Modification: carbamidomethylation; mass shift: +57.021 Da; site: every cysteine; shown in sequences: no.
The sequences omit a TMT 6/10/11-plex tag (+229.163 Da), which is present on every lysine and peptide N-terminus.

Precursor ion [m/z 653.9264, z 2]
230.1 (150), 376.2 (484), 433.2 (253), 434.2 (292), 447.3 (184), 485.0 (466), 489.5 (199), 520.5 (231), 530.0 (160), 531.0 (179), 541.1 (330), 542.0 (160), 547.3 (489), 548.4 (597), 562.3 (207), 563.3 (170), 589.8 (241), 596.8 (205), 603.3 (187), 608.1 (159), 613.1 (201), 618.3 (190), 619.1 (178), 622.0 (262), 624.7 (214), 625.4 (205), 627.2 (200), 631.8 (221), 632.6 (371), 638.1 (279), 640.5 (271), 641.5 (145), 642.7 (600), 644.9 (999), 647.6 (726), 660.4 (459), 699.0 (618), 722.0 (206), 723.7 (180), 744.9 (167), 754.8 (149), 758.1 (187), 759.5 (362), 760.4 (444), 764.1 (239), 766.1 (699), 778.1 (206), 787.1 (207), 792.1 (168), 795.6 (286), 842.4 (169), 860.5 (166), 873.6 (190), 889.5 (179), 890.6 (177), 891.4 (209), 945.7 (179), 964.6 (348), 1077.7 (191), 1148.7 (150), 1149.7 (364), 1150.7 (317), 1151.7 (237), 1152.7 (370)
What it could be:
- GFLLVTAK, 0.99
Modifications: only the fixed ones
Explained intensity: 30%
Backbone bonds with an ion: 6 of 7
Precursor neutral mass: 1305.838 Da
Residues whose order the peaks leave open: G1-F2
Marked peaks:
376.2	y1
447.3	y2
548.4	y3
647.6	y4
760.4	y5
873.6	y6
434.2	b2
547.3	b3
660.4	b4
759.5	b5
860.5	b6
644.9	precursor-H2O++

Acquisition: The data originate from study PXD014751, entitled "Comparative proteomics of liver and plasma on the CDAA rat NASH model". Sample source (organism): Rattus norvegicus. Sample conditions: strain: Han Wistar (RjHan:WI); time: 12 weeks on diet; diet: CDAA and CSAA animals mixed in one TMT plex. Proteolysis was carried out with trypsin. Instrument and fragmentation method: Orbitrap Fusion Lumos, CID. The fragment scans are low resolution (about ±0.5 m/z).